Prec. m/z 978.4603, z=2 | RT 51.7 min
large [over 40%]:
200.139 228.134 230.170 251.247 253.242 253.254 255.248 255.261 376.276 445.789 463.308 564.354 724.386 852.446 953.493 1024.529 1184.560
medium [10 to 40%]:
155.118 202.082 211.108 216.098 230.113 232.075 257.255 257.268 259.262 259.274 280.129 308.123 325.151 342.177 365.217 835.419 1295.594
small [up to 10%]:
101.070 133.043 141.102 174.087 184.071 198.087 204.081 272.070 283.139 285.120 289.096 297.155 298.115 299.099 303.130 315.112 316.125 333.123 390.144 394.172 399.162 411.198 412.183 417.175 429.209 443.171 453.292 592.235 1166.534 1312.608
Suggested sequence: NLNSNTQC(+57.02)ATQC(+57.02)TSK(+229.16)
How sure: very high
Molecular formula: C73[13C]4H131N24[15N]O30S2 | Precursor error: +1.1 ppm | Share of listed intensity explained: 59% | Bond coverage: 12 of 14 | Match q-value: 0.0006 | Source protein: Uncharacterized protein (MGAL_10B051471, A0A8B6DJJ5) | Location: 22-36
Identified fragments: 101.070 is imm Q | 133.043 is imm C(cam) | 174.087 is int NS-CO | 184.071 is int NS-H2O | 198.087 is int NT-H2O | 200.139 is a2 | 202.082 is int NS | 204.081 is int C(+57.02)A-CO | 211.108 is b2-NH3 | 216.098 is int NT | 228.134 is b2 | 230.113 is int TQ | 230.170 is tag ion | 232.075 is int C(+57.02)A | 285.120 is int SNT-H2O | 289.096 is int QC(+57.02) | 298.115 is int NSN-H2O | 303.130 is int SNT | 315.112 is int C(+57.02)AT-H2O | 316.125 is int NSN | 325.151 is b3-NH3 | 333.123 is int C(+57.02)AT | 342.177 is b3 | 376.276 is y1 | 390.144 is int TQC(+57.02) | 411.198 is b4-H2O | 412.183 is b4-NH3 | 417.175 is int NSNT | 429.209 is b4 | 463.308 is y2 | 564.354 is y3 | 724.386 is y4 | 835.419 is y5-NH3 | 852.446 is y5 | 953.493 is y6 | 1024.529 is y7 | 1184.560 is y8 | 1295.594 is y9-NH3 | 1312.608 is y9

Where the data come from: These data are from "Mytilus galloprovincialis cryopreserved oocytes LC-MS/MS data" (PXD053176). The sample was obtained from Mytilus galloprovincialis. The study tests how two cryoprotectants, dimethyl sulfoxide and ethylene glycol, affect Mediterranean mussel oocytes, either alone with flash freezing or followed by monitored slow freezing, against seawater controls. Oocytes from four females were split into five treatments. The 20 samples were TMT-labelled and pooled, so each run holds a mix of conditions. Conditions of this sample: material: oocytes; multiplexed conditions: seawater control, DMSO 1.5 M, ethylene glycol 1.5 M, each cryoprotectant with flash freezing or monitored slow freezing; fraction: 3. Digestion: trypsin. Note that the instrument was LTQ Orbitrap Elite.